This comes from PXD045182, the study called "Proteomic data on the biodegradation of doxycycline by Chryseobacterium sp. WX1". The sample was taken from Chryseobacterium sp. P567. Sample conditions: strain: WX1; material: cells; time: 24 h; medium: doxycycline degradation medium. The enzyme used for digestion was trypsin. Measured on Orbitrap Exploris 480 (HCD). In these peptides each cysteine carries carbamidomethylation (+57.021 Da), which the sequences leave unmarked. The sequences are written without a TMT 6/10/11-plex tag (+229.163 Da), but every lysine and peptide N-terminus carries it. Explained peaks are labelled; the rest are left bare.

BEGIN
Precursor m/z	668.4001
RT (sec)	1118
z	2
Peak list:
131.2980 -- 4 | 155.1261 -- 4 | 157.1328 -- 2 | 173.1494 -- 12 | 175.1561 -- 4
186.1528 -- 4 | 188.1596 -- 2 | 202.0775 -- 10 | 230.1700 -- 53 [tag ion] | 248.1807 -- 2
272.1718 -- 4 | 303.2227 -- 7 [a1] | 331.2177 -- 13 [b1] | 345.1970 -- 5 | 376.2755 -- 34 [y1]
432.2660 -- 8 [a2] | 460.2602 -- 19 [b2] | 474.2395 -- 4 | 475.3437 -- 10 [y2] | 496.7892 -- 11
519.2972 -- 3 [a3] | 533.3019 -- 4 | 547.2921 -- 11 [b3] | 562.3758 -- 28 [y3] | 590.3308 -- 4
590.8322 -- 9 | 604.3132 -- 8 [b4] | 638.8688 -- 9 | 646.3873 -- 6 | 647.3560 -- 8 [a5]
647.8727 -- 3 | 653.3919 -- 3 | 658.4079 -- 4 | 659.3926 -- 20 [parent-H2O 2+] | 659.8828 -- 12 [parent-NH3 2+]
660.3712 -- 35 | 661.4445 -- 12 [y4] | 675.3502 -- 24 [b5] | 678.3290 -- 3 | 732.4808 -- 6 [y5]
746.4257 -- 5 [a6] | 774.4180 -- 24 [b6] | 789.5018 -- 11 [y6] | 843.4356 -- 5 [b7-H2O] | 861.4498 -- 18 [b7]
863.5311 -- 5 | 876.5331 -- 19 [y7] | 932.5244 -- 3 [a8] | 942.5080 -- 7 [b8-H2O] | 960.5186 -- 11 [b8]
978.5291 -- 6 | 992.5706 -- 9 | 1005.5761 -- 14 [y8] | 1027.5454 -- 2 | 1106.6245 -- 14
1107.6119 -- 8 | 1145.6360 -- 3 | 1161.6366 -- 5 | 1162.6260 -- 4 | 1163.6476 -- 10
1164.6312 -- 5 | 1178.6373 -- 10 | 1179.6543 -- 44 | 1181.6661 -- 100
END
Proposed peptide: TESGAVSVK
How sure: 99%
Could also be: none
Modified residues: only the fixed ones
Molecular formula: C52[13C]8H104N12[15N]2O19
Monoisotopic mass: 1334.7811 Da
Intensity explained: 51%
Bond coverage: 8 of 8
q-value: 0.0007
Cleavage: one end was not made by the enzyme
Order taken from the database: none